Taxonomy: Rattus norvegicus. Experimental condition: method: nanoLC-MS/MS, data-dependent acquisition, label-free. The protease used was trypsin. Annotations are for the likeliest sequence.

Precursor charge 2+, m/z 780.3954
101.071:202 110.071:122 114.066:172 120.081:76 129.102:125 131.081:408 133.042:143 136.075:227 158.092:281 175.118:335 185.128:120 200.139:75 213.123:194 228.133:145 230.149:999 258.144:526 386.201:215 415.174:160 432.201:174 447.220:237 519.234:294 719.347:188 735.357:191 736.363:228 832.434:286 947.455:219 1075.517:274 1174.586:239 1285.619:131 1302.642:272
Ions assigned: {"101.071": "Q immonium", "131.081": "a2", "133.042": "C(cam) immonium", "158.092": "y1-NH3", "175.118": "y1", "200.139": "int VQ-CO", "228.133": "int VQ", "230.149": "a3", "258.144": "b3", "386.201": "b4", "415.174": "y3-NH3", "432.201": "y3", "519.234": "y4", "719.347": "y6", "832.434": "y7", "947.455": "y8", "1075.517": "y9", "1174.586": "y10", "1285.619": "y11-NH3", "1302.642": "y11"}
Match: GTVQVQDLSISPC(cam)R
ID confidence: 0.99
Mods: carbamidomethylation on C13
Formula: C64H110N20O23S
Calculated mass: 1558.7773 Da
Intensity explained: 77%
Cleavages seen: 9 of 13
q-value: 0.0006
Protein: Lymphatic vessel endothelial hyaluronan receptor 1 (Lyve1, A0ABK0LFD9)
Protein's organism: Rattus norvegicus
Measured neutral mass: 1558.776 Da
Order not shown by the fragments: G1-V3, S9-I10, P12-C13